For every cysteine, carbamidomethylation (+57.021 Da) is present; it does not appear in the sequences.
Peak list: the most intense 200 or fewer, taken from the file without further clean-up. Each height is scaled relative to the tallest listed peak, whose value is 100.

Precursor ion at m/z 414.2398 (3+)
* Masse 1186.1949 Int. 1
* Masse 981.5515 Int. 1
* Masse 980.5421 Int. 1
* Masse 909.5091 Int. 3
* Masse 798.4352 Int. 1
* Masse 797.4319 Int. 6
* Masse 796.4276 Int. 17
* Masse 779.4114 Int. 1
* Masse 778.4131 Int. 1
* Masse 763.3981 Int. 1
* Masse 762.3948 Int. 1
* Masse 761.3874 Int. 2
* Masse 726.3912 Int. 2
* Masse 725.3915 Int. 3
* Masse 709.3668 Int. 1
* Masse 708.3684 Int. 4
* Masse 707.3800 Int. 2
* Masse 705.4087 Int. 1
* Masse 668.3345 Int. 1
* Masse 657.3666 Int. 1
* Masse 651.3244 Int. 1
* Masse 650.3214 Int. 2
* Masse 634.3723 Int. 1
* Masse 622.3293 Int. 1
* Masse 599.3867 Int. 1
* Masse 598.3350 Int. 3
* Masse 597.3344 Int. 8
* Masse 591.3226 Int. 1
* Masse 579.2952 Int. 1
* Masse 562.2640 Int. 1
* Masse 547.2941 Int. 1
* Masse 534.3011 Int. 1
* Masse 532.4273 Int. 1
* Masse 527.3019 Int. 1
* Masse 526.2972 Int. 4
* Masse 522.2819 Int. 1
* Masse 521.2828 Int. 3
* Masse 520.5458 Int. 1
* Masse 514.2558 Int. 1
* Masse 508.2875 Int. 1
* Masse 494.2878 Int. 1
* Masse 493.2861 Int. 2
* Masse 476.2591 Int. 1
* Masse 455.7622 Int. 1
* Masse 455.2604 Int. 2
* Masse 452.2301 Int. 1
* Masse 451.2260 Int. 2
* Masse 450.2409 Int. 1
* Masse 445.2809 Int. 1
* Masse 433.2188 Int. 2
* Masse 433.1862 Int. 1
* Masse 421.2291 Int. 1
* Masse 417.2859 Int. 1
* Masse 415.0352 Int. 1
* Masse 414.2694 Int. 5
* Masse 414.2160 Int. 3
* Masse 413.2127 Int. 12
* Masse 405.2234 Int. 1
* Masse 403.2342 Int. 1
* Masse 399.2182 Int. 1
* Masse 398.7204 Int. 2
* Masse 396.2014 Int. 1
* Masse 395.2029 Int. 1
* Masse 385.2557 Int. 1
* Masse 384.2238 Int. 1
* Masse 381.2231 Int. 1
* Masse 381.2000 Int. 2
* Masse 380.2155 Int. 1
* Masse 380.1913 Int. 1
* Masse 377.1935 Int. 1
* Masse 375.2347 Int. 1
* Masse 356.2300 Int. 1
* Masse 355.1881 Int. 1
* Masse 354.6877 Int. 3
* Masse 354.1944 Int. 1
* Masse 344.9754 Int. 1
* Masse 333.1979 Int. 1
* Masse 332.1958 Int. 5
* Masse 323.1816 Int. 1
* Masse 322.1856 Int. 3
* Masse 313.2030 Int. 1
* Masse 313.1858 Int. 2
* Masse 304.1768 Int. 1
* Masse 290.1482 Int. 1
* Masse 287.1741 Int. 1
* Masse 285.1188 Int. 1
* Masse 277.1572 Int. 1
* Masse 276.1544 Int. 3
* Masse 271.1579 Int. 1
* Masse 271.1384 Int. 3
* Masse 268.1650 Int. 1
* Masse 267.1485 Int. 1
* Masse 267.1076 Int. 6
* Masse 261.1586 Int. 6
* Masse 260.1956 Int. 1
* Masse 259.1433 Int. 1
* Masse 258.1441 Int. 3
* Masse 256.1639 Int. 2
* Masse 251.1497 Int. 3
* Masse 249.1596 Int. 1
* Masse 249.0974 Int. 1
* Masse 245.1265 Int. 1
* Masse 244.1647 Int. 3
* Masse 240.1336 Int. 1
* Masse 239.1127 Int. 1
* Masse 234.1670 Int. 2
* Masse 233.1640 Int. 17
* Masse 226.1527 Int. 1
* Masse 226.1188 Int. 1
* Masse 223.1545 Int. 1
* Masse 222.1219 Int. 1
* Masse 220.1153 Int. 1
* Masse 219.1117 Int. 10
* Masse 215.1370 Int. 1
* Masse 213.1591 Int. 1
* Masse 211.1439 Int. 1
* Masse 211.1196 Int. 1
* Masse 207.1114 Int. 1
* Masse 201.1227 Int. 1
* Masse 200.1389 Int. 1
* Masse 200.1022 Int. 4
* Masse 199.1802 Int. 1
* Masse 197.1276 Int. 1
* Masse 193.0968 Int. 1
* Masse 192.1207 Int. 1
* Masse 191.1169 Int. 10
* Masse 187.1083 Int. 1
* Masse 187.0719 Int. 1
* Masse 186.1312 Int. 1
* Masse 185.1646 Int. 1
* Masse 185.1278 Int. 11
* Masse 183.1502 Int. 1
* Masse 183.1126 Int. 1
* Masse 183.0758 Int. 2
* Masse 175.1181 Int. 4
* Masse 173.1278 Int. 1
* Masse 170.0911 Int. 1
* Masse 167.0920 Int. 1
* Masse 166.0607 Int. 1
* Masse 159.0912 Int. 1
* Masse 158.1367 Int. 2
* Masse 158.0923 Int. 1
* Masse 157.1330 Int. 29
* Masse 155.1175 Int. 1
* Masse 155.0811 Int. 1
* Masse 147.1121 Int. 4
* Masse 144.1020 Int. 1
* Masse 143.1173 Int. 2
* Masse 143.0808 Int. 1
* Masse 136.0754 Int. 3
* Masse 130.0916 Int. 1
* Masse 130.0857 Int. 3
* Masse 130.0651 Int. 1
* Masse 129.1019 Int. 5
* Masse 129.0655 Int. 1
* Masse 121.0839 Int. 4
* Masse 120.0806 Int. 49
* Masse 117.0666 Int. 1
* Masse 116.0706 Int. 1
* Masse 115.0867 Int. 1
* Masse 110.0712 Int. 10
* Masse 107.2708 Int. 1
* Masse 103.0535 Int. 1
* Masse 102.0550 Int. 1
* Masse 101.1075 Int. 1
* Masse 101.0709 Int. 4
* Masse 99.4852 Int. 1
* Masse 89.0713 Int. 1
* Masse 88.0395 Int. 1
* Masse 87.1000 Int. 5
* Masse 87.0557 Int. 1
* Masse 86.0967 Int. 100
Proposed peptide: IFAIAQALHEK
Chance of being right: 99%
Close rivals: none
Modifications: none | Chemical formula: C58H93N15O15 | Calculated monoisotopic mass: 1239.6976 Da | Mass error: +0.0 ppm | Backbone bonds with an ion: 9 of 10 | From protein: Carbamoyl phosphate synthase arginine-specific large chain (PHATRDRAFT_24195, B7GEG8) | Location: 801-811 | Neutral mass: 1239.698 Da | Order taken from the database: I1-F2
Marked peaks: L/I immonium 86.0967, L/I immonium iso1 87.1000, Q immonium 101.0709, K immonium 101.1075, E immonium 102.0550, H immonium 110.0712, F immonium 120.0806, F immonium iso1 121.0839, y(1)-H2O 129.1019, y(1)-NH3 130.0857, y(1) 147.1121, int(AI-CO) 157.1330, int(AI-CO) iso1 158.1367, int(AI) 185.1278, int(AI) iso1 186.1312, int(FA-CO) 191.1169, int(FA-CO) iso1 192.1207, int(AQ) 200.1022, y(3)(2+) 207.1114, int(FA) 219.1117, int(FA) iso1 220.1153, int(LH-CO) 223.1545, a(2) 233.1640, a(2) iso1 234.1670, int(HE-CO) 239.1127, int(HE-H2O) 249.0974, int(LH) 251.1497, int(AIA) 256.1639, y(2)-H2O 258.1441, b(2) 261.1586, int(HE) 267.1076, int(AQA) 271.1384, y(2) 276.1544, y(2) iso1 277.1572, int(IAQ) 313.1858, int(ALH) 322.1856, b(3) 332.1958, b(3) iso1 333.1979, y(6)-H2O(2+) 354.1944, y(6)-NH3(2+) 354.6877, y(6)-NH3(2+) iso1 355.1881, int(LHE) 380.1913, int(AIAQ) 384.2238, y(3)-H2O 395.2029, y(7)(2+) 398.7204, y(7)(2+) iso1 399.2182, int(FAIA) 403.2342, a(4) 417.2859, b(4) 445.2809, int(QALH) 450.2409, int(ALHE) 451.2260, int(ALHE) iso1 452.2301, y(8)(2+) 455.2604, y(8)(2+) iso1 455.7622, y(4)-H2O 508.2875, y(4) 526.2972, y(4) iso1 527.3019, y(5) 597.3344, y(5) iso1 598.3350, y(6)-H2O 707.3800, y(6)-NH3 708.3684, y(6)-NH3 iso1 709.3668, y(6) 725.3915, y(6) iso1 726.3912, y(7)-H2O 778.4131, y(7)-H2O iso1 779.4114, y(7) 796.4276, y(7) iso1 797.4319, y(7) iso2 798.4352, y(8) 909.5091, y(9) 980.5421, y(9) iso1 981.5515

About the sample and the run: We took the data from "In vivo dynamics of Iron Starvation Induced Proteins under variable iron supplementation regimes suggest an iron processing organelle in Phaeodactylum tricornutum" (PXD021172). In terms of species, the sample is from Phaeodactylum tricornutum. Recorded for this sample: material: cells. Enzyme: trypsin. Measurements were performed with Q Exactive Plus as the instrument.